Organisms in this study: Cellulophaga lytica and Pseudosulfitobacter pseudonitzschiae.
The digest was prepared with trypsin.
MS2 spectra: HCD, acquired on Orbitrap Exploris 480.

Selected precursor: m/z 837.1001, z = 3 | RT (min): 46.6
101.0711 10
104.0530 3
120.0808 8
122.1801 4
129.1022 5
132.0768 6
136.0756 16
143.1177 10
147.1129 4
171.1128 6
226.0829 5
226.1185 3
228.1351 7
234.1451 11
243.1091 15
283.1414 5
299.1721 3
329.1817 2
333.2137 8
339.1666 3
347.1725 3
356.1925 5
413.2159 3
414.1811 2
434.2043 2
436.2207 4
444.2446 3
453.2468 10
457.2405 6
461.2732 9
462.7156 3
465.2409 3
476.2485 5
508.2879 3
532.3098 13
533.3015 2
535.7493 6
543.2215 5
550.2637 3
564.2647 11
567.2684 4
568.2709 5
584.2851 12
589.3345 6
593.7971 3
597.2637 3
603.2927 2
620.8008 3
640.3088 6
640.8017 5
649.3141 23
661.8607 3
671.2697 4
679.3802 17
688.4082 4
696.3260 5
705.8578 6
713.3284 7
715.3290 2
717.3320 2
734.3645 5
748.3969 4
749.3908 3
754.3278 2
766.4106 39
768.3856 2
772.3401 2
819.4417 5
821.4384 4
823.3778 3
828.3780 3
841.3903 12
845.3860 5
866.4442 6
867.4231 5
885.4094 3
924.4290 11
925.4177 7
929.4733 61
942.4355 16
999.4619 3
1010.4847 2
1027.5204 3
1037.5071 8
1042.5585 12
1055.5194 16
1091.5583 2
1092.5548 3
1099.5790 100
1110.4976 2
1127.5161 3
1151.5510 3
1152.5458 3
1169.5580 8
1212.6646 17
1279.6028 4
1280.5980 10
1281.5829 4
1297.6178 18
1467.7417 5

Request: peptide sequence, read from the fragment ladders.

The uncharged mass of the precursor at m/z 837.1001 (3+) is 2508.278 Da.

The y ions, taken from the C-terminus, build up from water plus a proton (19.018):
y1 147.1129: +128.0951 = K
y2 234.1451: +87.0322 = S
y3 333.2137: +99.0686 = V
y4 461.2732: +128.0595 = Q
y5 532.3098: +71.0366 = A
y6 679.3802: +147.0704 = F
y7 766.4106: +87.0304 = S
y8 929.4733: +163.0627 = Y
y9 1042.5585: +113.0852 = L/I
y10 1099.5790: +57.0205 = G
y11 1212.6646: +113.0856 = L/I
Delta (MH+ - last y): 1296.62 = a gap of unknown composition

b series read N-terminus first; origin at a proton (1.007):
b2 171.1128: +170.1055 = a gap consistent with A + V, or G + L/I
b3 228.1351: +57.0223 = G
b5 453.2468: +225.1117 = a gap consistent with P + Q
b6 584.2851: +131.0383 = M
b7 713.3284: +129.0433 = E
b8 841.3903: +128.0619 = Q
b9 942.4355: +101.0452 = T
b10 1055.5194: +113.0839 = L/I
b11 1169.5580: +114.0386 = N
b12 1297.6178: +128.0598 = Q

The steps fix {170.1055}G{225.1117}MEQTLNQLGLYSFAQVSK, where a mass stands for residues that they leave open. I and L are not distinguished.

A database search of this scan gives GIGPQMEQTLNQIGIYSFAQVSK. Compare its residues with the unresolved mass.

Gap 170.1055 -> GI (170.106)
Gap 225.1117 -> PQ (225.111)
Total: 2508.268 Da calculated, 2508.278 Da from the precursor.

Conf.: firm, 99%
Ions assigned: 101.07 Imm-Q; 104.05 Imm-M; 120.08 Imm-F; 129.10 y_1-18; 136.08 Imm-Y; 143.12 a_2; 147.11 y_1; 171.11 b_2; 226.12 internal-PQ; 228.14 b_3; 234.15 y_2; 243.11 internal-NQ; 283.14 internal-GPQ; 299.17 internal-QIG; 329.18 internal-TLN; 333.21 y_3; 347.17 internal-FAQ; 356.19 internal-LNQ; 413.22 internal-NQIG; 414.18 internal-GPQM; 434.20 internal-SFAQ; 436.22 b_5-17; 444.24 y_4-17; 453.25 b_5; 457.24 internal-QTLN; 461.27 y_4; 465.24 y_8^2+; 532.31 y_5; 584.29 b_6; 661.86 y_12-18^2+; 679.38 y_6; 713.33 b_7; 748.40 y_7-18; 749.39 y_7-17; 766.41 y_7; 823.38 b_8-18; 841.39 b_8; 924.43 b_9-18; 925.42 b_9-17; 929.47 y_8; 942.44 b_9; 1027.52 a_10; 1037.51 b_10-18; 1042.56 y_9; 1055.52 b_10; 1099.58 y_10; 1151.55 b_11-18; 1152.55 b_11-17; 1169.56 b_11; 1212.66 y_11; 1279.60 b_12-18; 1280.60 b_12-17; 1297.62 b_12